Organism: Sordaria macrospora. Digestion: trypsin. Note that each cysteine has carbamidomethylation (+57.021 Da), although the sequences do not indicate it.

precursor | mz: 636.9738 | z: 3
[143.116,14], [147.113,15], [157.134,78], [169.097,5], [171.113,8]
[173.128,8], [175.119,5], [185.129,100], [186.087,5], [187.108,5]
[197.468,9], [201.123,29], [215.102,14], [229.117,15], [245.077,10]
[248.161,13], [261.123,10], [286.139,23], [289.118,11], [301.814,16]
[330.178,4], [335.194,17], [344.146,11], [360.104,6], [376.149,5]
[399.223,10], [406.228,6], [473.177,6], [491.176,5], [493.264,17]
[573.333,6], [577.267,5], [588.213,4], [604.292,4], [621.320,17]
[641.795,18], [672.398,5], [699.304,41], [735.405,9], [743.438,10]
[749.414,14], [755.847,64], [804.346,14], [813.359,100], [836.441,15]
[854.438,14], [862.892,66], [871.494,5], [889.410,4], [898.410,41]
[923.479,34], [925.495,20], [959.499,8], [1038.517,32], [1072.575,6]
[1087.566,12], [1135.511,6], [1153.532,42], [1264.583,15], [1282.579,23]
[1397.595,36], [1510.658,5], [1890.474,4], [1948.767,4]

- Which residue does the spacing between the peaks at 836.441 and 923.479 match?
  A difference of 87.038 is observed; it matches serine (S), residue mass 87.032.

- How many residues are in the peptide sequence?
  The peptide is 18 residues long.

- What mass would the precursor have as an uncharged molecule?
  From (m/z − 1.00728) × 3 we get 1907.900 Da.

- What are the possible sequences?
    IAVDLDEDDSSKQSASTK, probability 0.99

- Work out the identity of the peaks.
  147.11 y1; 157.13 a2; 171.11 int. AV; 185.13 b2; 187.11 int. VD-CO; 201.12 int. DL-CO; 215.10 int. VD; 229.12 int. DL; 245.08 int. DE; 248.16 y2; 286.14 int. AVD; 335.19 y3; 344.15 int. DLD; 360.10 int. DED; 399.22 b4; 406.23 y4; 493.26 y5; 577.27 y11^2+; 604.29 y6-NH3; 621.32 y6; 641.80 y12^2+; 699.30 y13^2+; 749.41 y7; 755.85 y14^2+; 804.35 y15-H2O^2+; 813.36 y15^2+; 836.44 y8; 862.89 y16^2+; 889.41 y17-H2O^2+; 898.41 y17^2+; 923.48 y9; 1038.52 y10; 1135.51 y11-H2O; 1153.53 y11; 1264.58 y12-H2O; 1282.58 y12; 1397.60 y13

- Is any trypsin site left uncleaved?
  1 altogether: after K12.

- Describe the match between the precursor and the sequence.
  Using the theoretical m/z of 636.9726, one obtains an error of +1.9 ppm.

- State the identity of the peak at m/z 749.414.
  m/z 749.414 represents y7, namely the last 7 residues (KQSASTK), charge 1+.